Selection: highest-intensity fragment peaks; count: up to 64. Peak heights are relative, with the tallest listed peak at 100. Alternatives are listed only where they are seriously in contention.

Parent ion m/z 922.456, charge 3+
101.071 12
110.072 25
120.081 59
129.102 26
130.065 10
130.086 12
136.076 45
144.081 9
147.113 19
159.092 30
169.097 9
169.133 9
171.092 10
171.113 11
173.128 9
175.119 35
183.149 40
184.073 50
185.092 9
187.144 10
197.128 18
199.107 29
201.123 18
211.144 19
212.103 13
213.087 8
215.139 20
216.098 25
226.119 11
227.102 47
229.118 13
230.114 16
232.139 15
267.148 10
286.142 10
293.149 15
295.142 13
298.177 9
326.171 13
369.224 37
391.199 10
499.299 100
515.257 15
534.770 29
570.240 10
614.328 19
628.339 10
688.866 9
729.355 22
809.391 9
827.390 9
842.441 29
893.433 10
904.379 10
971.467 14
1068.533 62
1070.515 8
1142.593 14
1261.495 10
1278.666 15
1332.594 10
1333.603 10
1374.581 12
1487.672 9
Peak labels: 175.119 -> y1, 499.299 -> y4, 614.328 -> y5, 729.355 -> y6, 842.441 -> y7, 971.467 -> y8, 1068.533 -> y9, 534.770 -> y9(2+), 1278.666 -> y11, 215.139 -> b2, 904.379 -> b7, 1261.495 -> b10, 1374.581 -> b11, 1487.672 -> b12, 197.128 -> b2-H2O, 187.144 -> a2, 570.240 -> internal PEIDD, 101.071 -> imm Q, 110.072 -> imm H, 120.081 -> imm F
Sequence: ITNFMC(+57.02)HPEMLLPIPEIDDPVQR
Match probability: 0.99
Competing matches: none
Formula: C122H193N31O36S3; Monoisotopic mass: 2764.3387 Da; Backbone bonds with an ion: 12 of 22; From protein: Oxysterol-binding protein (NCU03258, Q7RW03); Taxon: Neurospora crassa

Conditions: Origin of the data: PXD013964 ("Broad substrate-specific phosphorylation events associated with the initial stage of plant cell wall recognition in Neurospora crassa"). The analysed material came from Neurospora crassa. Recorded for this sample: strain: FGSC 2489; genotype: wild type; medium: Vogel's salts, pre-grown on 2% sucrose; treatment: glucomannodextrins; dose: 2 mM; time: 2 minute. Proteolytic enzyme: trypsin. The peptides were measured on Q Exactive.